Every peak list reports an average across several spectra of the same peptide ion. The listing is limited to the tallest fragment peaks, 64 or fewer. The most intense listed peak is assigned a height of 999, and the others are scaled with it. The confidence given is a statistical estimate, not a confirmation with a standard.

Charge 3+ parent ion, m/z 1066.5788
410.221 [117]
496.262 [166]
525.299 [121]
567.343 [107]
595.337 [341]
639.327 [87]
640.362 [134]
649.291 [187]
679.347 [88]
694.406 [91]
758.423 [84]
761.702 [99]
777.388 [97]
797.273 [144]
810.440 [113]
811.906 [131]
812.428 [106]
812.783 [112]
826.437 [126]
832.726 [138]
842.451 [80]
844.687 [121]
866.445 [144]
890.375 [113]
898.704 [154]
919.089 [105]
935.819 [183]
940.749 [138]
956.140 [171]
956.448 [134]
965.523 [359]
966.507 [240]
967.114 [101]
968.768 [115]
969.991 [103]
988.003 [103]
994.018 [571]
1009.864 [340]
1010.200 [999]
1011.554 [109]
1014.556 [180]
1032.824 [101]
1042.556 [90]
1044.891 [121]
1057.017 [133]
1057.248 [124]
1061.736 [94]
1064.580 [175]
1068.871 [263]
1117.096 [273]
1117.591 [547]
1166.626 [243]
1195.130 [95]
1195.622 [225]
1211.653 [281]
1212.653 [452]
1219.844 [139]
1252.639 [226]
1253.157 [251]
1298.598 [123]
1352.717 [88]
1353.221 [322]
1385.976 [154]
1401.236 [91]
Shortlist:
1. AVPEVVVDGVVFPPVARPPGSAGSHFLGGAGVR | fairly high, 90%
Modifications: none | Chemical formula: C146H229N41O40 | Intensity explained: 49% | Residues whose order the peaks leave open: A1-V2, P3-E4, P13-A16, R17-R33
Explained peaks: y31+++ isotope (1010.200) | y21++ (994.018) | y23++ isotope (1117.591) | b10 (965.523) | b6 (595.337) | y31+++ (1009.864) | b12 (1211.653) | y23++ (1117.096) | y26++ isotope (1253.157) | y24++ (1166.626) | y26++ (1252.639) | y25++ isotope (1195.622) | b11 (1064.580) | b5 (496.262) | b9 (866.445) | y17++ (811.906) | a6 (567.343) | y25++ (1195.130) | b7 (694.406) | y29++ (1401.236) | int. PEVVVD (639.327)

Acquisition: Origin (species): Zea mays. The experiment used CID for fragmentation.